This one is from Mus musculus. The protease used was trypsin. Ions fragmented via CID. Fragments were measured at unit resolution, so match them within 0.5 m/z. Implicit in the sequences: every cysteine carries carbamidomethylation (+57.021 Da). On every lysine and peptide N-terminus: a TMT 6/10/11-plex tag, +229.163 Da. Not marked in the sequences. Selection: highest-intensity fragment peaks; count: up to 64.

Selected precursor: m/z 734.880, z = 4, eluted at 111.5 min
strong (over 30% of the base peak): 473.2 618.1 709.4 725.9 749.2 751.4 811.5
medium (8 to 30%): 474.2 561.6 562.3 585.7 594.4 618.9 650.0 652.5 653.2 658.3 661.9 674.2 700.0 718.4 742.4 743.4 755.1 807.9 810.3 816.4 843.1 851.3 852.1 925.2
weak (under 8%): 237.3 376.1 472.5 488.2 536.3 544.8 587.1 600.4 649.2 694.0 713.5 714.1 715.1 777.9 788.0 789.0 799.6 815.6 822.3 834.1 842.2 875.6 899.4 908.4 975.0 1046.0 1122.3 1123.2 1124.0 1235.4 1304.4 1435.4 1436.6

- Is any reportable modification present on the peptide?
  No, none to report.

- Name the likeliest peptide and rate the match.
  1) CGVADGEGFLSIWQVNQTASNPK (99%)

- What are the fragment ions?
  237.3: y2 2+
376.1: y1
473.2: y2
474.2: y2 isotope
544.8: y8 2+
594.4: y9 2+
658.3: y10 2+
661.9: b11 2+
674.2: y4
709.4: b12-H2O 2+
718.4: b12 2+
742.4: y11-H2O 2+
751.4: y11 2+
807.9: y12 2+
811.5: b13 2+
851.3: y13 2+
875.6: b14 2+
925.2: b15 2+
1046.0: b17 2+
1123.2: b19-H2O 2+
1235.4: b10

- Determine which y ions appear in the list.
  y1, y2, y4, y8, y9, y10, y11, y12 and y13.